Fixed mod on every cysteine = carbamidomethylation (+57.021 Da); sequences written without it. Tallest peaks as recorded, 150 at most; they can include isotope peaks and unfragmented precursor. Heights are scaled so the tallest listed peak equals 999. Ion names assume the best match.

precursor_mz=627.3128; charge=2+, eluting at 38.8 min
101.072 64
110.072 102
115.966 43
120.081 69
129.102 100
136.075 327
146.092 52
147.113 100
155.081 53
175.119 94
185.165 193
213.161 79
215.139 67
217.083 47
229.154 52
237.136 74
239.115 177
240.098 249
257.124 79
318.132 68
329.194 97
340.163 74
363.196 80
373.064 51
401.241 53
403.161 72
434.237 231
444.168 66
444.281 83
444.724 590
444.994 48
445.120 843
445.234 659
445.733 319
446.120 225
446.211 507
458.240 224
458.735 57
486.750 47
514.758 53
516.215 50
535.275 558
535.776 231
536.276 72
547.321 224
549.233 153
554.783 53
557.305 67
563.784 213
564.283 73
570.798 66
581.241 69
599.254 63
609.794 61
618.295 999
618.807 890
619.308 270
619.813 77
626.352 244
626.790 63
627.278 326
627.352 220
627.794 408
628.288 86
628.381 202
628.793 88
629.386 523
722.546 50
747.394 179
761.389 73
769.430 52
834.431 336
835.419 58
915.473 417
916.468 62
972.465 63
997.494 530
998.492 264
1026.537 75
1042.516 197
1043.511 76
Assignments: 175.12 y1, 363.20 y3, 434.24 y4, 547.32 y5, 747.39 y7, 834.43 y8, 997.49 y9, 257.12 b2, 239.12 b2-18, 240.10 b2-17, 403.16 b3-17, 101.07 a1, 136.08 Y immonium, 998.49 y9 isotope
Best hit: QQYSEALASTR
Reliability: 99%
PTMs: none | Formula: C52H84N16O20 | Error: +5.0 ppm | Explained intensity: 19% | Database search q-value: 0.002 | Species: Homo sapiens | Measured neutral mass: 1252.611 Da | Specificity: one end was not made by the enzyme | Stretches of unproven order: E5-A6, S9-T10

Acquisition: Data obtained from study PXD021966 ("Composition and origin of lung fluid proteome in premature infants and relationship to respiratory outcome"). Sample source (organism): Homo sapiens. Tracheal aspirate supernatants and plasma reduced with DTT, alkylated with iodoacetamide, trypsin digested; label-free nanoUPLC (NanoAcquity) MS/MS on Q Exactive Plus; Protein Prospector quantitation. The sample: material: tracheal aspirate; clinical group: intubated premature infant with lung injury. The enzyme used for digestion was trypsin. Fragmentation | HCD.